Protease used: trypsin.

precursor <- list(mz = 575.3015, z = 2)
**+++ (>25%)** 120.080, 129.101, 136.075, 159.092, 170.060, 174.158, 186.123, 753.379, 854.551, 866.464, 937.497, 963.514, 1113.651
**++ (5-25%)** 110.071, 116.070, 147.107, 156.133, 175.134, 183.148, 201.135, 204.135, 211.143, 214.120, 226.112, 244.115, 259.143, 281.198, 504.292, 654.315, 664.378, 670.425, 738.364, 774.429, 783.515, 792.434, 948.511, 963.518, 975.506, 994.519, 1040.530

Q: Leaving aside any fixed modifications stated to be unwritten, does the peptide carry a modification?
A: No, none.

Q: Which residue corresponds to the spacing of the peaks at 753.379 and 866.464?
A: The peaks are 113.085 apart, matching leucine or isoleucine (L/I) with residue mass 113.084.

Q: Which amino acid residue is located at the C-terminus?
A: Lysine (K)

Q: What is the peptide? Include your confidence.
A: WPIVQDTYK
Confidence in the match: 0.99

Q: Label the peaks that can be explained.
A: y1-H2O+ (129.101), imm W (159.092), y8+ (963.514), y6+ (753.379), imm Y (136.075), y7+ (866.464), y5+ (654.315)

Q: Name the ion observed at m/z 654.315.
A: The annotation at m/z 654.315 is y5+, which stands for the last 5 residues (QDTYK), charge 1+.